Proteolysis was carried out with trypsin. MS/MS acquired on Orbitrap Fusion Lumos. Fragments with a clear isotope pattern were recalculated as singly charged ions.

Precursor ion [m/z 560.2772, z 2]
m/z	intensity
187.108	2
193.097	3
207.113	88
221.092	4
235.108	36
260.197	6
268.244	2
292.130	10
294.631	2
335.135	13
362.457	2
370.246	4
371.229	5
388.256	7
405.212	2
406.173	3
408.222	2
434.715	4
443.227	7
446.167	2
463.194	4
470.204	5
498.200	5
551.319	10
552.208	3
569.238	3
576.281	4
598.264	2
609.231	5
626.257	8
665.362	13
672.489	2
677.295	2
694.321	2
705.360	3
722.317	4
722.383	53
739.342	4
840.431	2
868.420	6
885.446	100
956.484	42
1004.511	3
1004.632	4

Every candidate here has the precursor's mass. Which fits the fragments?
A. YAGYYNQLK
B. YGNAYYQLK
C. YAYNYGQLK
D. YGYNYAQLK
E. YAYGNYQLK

YAYGNYQLK (E).

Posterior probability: 0.99
Assigned peaks: 193.10 int(YG-CO); 207.11 a2; 221.09 int(YG); 235.11 b2; 260.20 y2; 292.13 int(YQ); 335.14 int(YGN); 370.25 y3-H2O; 371.23 y3-NH3; 388.26 y3; 405.21 int(YQL); 406.17 int(NYQ); 434.72 y7-NH3^2; 443.23 y7^2; 463.19 int(GNYQ); 498.20 int(YGNY); 551.32 y4; 552.21 b5-NH3; 569.24 b5; 665.36 y5; 705.36 y6-NH3; 722.38 y6; 868.42 y7-NH3; 885.45 y7; 956.48 y8